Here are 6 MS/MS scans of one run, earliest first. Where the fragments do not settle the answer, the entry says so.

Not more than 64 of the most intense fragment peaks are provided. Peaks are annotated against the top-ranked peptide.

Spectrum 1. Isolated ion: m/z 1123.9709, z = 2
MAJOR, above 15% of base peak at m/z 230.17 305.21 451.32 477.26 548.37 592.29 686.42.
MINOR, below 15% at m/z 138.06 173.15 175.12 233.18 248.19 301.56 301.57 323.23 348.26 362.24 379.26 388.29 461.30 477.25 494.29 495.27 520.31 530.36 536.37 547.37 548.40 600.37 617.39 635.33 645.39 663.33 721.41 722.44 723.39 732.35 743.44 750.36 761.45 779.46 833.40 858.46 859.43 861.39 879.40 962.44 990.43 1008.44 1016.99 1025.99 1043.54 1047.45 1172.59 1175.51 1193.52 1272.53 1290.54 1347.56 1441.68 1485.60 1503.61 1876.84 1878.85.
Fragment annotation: 548.37 -> y2, 592.29 -> b3, 477.26 -> b2, 305.21 -> tag ion, 451.32 -> y1, 1290.54 -> b10-H2O, 617.39 -> y3-H3PO4, 663.33 -> b4, 861.39 -> b6-H2O, 732.35 -> b5-H2O, 990.43 -> b7-H2O, 362.24 -> b1, 1347.56 -> b11-H2O, 1175.51 -> b9-H2O, 530.36 -> y2-H2O, 1047.45 -> b8-H2O, 1008.44 -> b7, 750.36 -> b5, 879.40 -> b6, 635.33 -> a4, 1193.52 -> b9
Candidate sequences:
* [TMTpro]-GDDASEEGQN[Deamidated]GS[Phospho]S[Phospho]PK[TMTpro] | probable
PTMs: a TMTpro tag on the N-terminus, deamidation on N10, phosphorylation on S12, phosphorylation on S13 and a TMTpro tag on K15
Precursor mass error: -0.1 ppm

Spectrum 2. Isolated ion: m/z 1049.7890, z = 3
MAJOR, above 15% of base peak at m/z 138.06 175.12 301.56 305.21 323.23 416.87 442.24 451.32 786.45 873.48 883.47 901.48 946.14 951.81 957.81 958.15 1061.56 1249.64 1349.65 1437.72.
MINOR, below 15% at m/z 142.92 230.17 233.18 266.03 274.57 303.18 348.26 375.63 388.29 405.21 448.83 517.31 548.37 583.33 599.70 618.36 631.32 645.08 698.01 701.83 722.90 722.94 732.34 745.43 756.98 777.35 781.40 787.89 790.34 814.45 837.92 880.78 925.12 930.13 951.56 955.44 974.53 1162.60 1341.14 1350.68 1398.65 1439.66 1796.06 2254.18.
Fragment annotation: 786.45 -> y7, 873.48 -> y8, 1061.56 -> y10, 1437.72 -> y14, 305.21 -> tag ion, 175.12 -> y1, 1249.64 -> y12, 787.89 -> y15^2+, 1350.68 -> y13, 974.53 -> y9, 745.43 -> b5-H3PO4, 618.36 -> y5, 517.31 -> y4, 303.18 -> y2, 1162.60 -> y11
Candidate sequences:
* [TMTpro]-GASRS[Phospho]S[Phospho]S[Phospho]PGAGGGHSTSTSTSPATTLQR | possible
* [TMTpro]-GAS[Phospho]RSS[Phospho]S[Phospho]PGAGGGHSTSTSTSPATTLQR | unlikely
* [TMTpro]-GAS[Phospho]RS[Phospho]SS[Phospho]PGAGGGHSTSTSTSPATTLQR | unlikely
These differ only in where the modification sits.

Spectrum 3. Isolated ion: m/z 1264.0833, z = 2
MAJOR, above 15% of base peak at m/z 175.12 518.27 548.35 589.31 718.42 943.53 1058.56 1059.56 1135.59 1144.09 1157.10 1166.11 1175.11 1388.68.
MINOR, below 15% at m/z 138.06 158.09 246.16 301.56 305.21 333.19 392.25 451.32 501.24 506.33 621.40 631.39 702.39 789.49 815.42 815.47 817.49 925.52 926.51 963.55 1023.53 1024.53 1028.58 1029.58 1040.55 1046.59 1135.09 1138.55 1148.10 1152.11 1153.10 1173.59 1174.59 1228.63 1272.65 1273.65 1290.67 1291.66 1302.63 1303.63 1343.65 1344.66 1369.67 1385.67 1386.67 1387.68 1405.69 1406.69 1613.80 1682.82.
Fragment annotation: 943.53 -> y9, 1059.56 -> y10 isotope, 1058.56 -> y10, 175.12 -> y1, 718.42 -> b4-H3PO4, 589.31 -> y6, 548.35 -> b2, 518.27 -> y5, 925.52 -> y9-H2O, 817.49 -> b5-H3PO4, 926.51 -> y9-NH3, 702.39 -> y7, 1303.63 -> y12 isotope, 158.09 -> y1-NH3, 1040.55 -> y10-H2O, 392.25 -> b1, 1174.59 -> y11 isotope, 333.19 -> y3, 1386.67 -> y13-H3PO4 isotope, 631.39 -> b3-H3PO4, 246.16 -> y2, 815.47 -> y8, 305.21 -> tag ion, 1173.59 -> y11, 1385.67 -> y13-H3PO4, 501.24 -> y5-NH3, 1302.63 -> y12
Candidate sequences:
* [TMTpro]-SRT[Phospho]SVQT[Phospho]EDDQLIAGQSAR with an M+1 precursor | possible
* [TMTpro]-SRTS[Phospho]VQT[Phospho]EDDQLIAGQSAR with an M+1 precursor | possible
These differ only in where the modification sits.

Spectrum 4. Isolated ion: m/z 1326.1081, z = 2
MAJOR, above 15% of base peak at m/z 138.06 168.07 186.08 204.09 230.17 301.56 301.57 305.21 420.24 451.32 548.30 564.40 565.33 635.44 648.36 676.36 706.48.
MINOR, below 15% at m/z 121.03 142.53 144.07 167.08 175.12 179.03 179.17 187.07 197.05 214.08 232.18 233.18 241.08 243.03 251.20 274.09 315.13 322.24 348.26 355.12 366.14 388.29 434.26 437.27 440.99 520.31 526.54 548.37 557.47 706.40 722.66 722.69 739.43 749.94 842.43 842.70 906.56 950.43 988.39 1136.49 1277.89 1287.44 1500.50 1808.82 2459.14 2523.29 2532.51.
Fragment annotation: 451.32 -> y1, 420.24 -> b1, 676.36 -> b3, 548.30 -> b2, 305.21 -> tag ion, 564.40 -> y2, 635.44 -> y3, 648.36 -> a3, 706.48 -> y4, 906.56 -> y6, 842.43 -> b5-H3PO4, 520.31 -> a2
Candidate sequences:
* [TMTpro]-DQQPS[Phospho]GSEGEDDDAEAALK[TMTpro] with an M+1 precursor | possible
* [TMTpro]-DQQPSGS[Phospho]EGEDDDAEAALK[TMTpro] with an M+1 precursor | unlikely
These differ only in where the modification sits.

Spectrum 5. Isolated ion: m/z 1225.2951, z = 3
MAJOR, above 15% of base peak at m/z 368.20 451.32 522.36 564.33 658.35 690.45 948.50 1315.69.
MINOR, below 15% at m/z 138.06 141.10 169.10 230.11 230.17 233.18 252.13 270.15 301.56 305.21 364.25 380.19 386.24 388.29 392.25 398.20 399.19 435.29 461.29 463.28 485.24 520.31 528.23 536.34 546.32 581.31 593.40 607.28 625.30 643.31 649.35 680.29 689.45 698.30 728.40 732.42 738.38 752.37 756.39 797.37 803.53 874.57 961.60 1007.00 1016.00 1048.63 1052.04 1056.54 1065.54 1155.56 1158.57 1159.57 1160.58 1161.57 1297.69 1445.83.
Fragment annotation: 690.45 -> y4, 658.35 -> b11-H3PO4^2+, 451.32 -> y1, 1315.69 -> b11-H3PO4, 522.36 -> y2, 564.33 -> b3, 948.50 -> b7, 463.28 -> b2, 803.53 -> y5, 392.25 -> b1, 305.21 -> tag ion, 169.10 -> int PA, 252.13 -> int ATP-H2O, 593.40 -> y3, 270.15 -> int ATP, 398.20 -> int PATQ, 1445.83 -> y12, 141.10 -> int PA-CO, 536.34 -> a3, 1048.63 -> y8, 1016.00 -> b18-H3PO4^2+, 546.32 -> b3-H2O, 874.57 -> y6, 732.42 -> b5, 1065.54 -> b19-H3PO4^2+, 581.31 -> b9^2+, 961.60 -> y7, 528.23 -> int PATEE, 485.24 -> int PATQS, 399.19 -> int PATE, 435.29 -> a2, 364.25 -> a1, 230.11 -> int TQ
Candidate sequences:
* [TMTpro]-SATPATDGRAT[Phospho]PATEESTVPATQSSALPAAK[TMTpro] with an M+1 precursor | probable
PTMs: a TMTpro tag on the N-terminus, phosphorylation on T11 and a TMTpro tag on K31

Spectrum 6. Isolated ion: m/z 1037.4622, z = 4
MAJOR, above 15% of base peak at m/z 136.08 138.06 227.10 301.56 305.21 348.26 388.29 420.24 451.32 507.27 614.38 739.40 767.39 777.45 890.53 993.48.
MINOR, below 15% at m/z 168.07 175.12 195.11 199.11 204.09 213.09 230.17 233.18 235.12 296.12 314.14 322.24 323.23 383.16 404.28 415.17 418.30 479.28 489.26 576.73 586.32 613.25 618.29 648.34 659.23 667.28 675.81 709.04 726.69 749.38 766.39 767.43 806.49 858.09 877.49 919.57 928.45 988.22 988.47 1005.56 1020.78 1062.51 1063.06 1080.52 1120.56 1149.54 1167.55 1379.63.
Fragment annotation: 767.39 -> b4, 451.32 -> y1, 420.24 -> b1, 739.40 -> a4, 507.27 -> b2, 890.53 -> y4, 614.38 -> y2, 777.45 -> y3, 227.10 -> int PE, 305.21 -> tag ion, 993.48 -> b6, 136.08 -> immonium Y, 213.09 -> int PD, 199.11 -> int PE-CO, 296.12 -> int PES-H2O, 1149.54 -> b8-H2O, 1167.55 -> b8, 1062.51 -> b7-H2O, 489.26 -> b2-H2O, 314.14 -> int PES, 1379.63 -> b10, 479.28 -> a2, 613.25 -> int PESSPD, 1080.52 -> b7, 586.32 -> b3-H2O, 749.38 -> b4-H2O, 659.23 -> int PDMAED, 1005.56 -> y5, 415.17 -> int PDMA
Candidate sequences:
* [TMTpro]-DSPYPESSPDMAEDLS[Phospho]PSRRS[Phospho]ENEDIYYK[TMTpro] with an M+1 precursor | unlikely
* [TMTpro]-DSPYPESSPDMAEDLS[Phospho]PS[Phospho]RRSENEDIYYK[TMTpro] with an M+1 precursor | unlikely
* [TMTpro]-DSPYPESSPDMAEDLSPS[Phospho]RRS[Phospho]ENEDIYYK[TMTpro] with an M+1 precursor | unlikely
These differ only in where the modification sits.

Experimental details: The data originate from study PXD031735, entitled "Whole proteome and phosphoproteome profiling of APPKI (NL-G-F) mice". Derived from Mus musculus. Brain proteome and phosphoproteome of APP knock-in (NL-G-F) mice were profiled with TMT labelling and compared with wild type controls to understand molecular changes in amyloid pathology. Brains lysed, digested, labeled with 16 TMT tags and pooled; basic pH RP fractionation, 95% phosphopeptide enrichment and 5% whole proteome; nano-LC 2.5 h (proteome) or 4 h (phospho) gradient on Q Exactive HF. Sample details: material: brain. The peptides come from proteins digested with trypsin. The peptide ions were fragmented by HCD; the mass spectrometer was Q Exactive HF.